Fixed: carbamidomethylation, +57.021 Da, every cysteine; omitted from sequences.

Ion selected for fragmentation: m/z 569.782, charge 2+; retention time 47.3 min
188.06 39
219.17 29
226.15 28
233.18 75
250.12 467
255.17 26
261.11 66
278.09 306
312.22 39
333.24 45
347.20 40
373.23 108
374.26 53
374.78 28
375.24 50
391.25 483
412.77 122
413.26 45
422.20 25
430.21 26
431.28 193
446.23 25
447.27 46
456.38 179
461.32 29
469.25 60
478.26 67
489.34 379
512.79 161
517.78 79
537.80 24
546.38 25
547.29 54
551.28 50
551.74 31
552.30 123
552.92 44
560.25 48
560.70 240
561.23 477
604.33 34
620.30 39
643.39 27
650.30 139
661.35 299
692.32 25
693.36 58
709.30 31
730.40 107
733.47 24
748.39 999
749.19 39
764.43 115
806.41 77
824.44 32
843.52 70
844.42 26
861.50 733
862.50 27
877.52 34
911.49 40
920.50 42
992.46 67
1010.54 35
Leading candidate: NYLSGDRWK
Confidence in the match: almost certain
Close rivals: none
Modifications: none | Elemental formula: C51H75N15O15 | Calculated monoisotopic mass: 1137.5567 Da | Share of listed intensity explained: 71% | Bonds covered: 8 of 8 | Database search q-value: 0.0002 | Protein's organism: Prymnesium parvum | Neutral mass: 1137.549 Da | Order not fixed by the main ion series: none
Marked peaks:
188.06 39 n/a
219.17 29 n/a
226.15 28 n/a
233.18 75 n/a
250.12 467 a2
255.17 26 n/a
261.11 66 b2-NH3
278.09 306 b2
312.22 39 n/a
333.24 45 y2
347.20 40 n/a
373.23 108 b3-H2O
374.26 53 n/a
374.78 28 n/a
375.24 50 n/a
391.25 483 b3
412.77 122 n/a
413.26 45 n/a
422.20 25 n/a
430.21 26 n/a
431.28 193 y7++
446.23 25 n/a
447.27 46 n/a
456.38 179 n/a
461.32 29 b4-NH3
469.25 60 n/a
478.26 67 b4
489.34 379 y3
512.79 161 y8++
517.78 79 n/a
537.80 24 n/a
546.38 25 n/a
547.29 54 n/a
551.28 50 n/a
551.74 31 n/a
552.30 123 n/a
552.92 44 n/a
560.25 48 n/a
560.70 240 n/a
561.23 477 parent-H2O++
604.33 34 y4
620.30 39 n/a
643.39 27 y5-H2O
650.30 139 b6
661.35 299 y5
692.32 25 n/a
693.36 58 n/a
709.30 31 n/a
730.40 107 y6-H2O
733.47 24 n/a
748.39 999 y6
749.19 39 n/a
764.43 115 n/a
806.41 77 b7
824.44 32 n/a
843.52 70 y7-H2O
844.42 26 n/a
861.50 733 y7
862.50 27 y7 isotope
877.52 34 n/a
911.49 40 n/a
920.50 42 n/a
992.46 67 b8
1010.54 35 n/a

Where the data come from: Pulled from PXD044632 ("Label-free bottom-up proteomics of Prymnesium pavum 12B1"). The sample analysed here came from Prymnesium parvum. The sample: strain: 12B1; material: lyophilized cell pellet; extract: tryptic peptides (urea/SDS lysate). Proteolytic enzyme: trypsin. These are CID spectra acquired on Orbitrap Fusion. Low-resolution MS/MS; allow 0.5 m/z on fragment masses.